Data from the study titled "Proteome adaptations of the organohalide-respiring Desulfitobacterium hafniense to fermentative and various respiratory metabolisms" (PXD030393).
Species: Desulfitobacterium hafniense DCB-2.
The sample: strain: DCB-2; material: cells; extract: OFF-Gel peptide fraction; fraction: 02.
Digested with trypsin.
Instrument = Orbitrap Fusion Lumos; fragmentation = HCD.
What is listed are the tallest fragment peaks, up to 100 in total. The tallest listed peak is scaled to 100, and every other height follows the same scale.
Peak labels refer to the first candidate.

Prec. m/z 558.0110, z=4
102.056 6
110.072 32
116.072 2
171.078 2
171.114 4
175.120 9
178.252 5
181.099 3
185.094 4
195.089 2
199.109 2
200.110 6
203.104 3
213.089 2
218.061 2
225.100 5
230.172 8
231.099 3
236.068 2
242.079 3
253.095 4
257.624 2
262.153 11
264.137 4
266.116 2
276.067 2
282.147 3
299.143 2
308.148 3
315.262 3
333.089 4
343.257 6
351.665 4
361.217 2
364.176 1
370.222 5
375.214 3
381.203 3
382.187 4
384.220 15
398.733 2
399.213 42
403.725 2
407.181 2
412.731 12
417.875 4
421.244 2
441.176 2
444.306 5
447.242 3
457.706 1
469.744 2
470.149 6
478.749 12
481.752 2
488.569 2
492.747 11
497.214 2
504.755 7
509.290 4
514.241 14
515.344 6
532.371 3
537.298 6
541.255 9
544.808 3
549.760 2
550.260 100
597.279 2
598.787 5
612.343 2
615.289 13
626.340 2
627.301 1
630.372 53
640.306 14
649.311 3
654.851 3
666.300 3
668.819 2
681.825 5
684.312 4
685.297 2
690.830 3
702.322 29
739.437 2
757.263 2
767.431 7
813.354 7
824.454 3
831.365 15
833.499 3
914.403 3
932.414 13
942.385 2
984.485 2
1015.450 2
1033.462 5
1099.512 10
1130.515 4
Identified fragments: 175.120: y1 +R; 262.153: y2 +S; 399.213: y3 +H; 200.110: y3^2; 514.241: y4 +D; 257.624: y4^2; 615.289: y5 +T; 308.148: y5^2; 702.322: y6 +S; 351.665: y6^2; 831.365: y7 +E; 932.414: y8 +T; 1033.462: y9 +T; 1130.515: y10 +P; 343.257: b1 +[TMT6plex]-I; 444.306: b2 +T; 515.344: b3 +A; 630.372: b4 +D; 767.431: b5 +H; 384.220: b5^2; 824.454: b6 +G; 412.731: b6^2; 984.485: b7 +C[Carbamidomethyl]; 492.747: b7^2; 1099.512: b8 +D; 550.260: b8^2; 598.787: b9^2 +P; 649.311: b10^2 +T; 381.203: y3-18; 382.187: y3-17; 497.214: y4-17; 597.279: y5-18; 299.143: y5-18^2; 684.312: y6-18; 685.297: y6-17; 813.354: y7-18; 407.181: y7-18^2; 914.403: y8-18; 457.706: y8-18^2; 1015.450: y9-18; 375.214: b5-18^2; 403.725: b6-18^2; 541.255: b8-18^2; 640.306: b10-18^2; 690.830: b11-18^2; 315.262: a1; 739.437: a5; 171.114: internal PT-28; 181.099: internal PT-18; 185.094: internal DP-28; 195.089: internal HG; 199.109: internal PT; 203.104: internal TT; 213.089: internal DP; 218.061: internal GC[Carbamidomethyl]; 225.100: internal HS; 231.099: internal TE; 253.095: internal DH; 276.067: internal C[Carbamidomethyl]D; 333.089: internal GC[Carbamidomethyl]D; 441.176: internal STDH; 470.149: internal DHGC[Carbamidomethyl]; 102.056: imm E; 110.072: imm H; 230.172: cleaved tag
Sequence: [TMT6plex]-ITADHGC[Carbamidomethyl]DPTTESTDHSR
Confidence in the match: very high, 99%
Modifications: a TMT 6/10/11-plex tag on the N-terminus and carbamidomethylation on C7
Molecular formula: C86[13C]4H142N27[15N]O36S
Monoisotopic mass: 2227.9967 Da
Share of listed intensity explained: 84%
Cleavages seen: 17 of 17
From protein: Phosphopentomutase (deoB, B8FPN5)
Position in protein: 320-337
Species: Desulfitobacterium hafniense
Observed mass: 2228.015 Da
Peptide ends: one end was not made by the enzyme
Order not shown by the fragments: none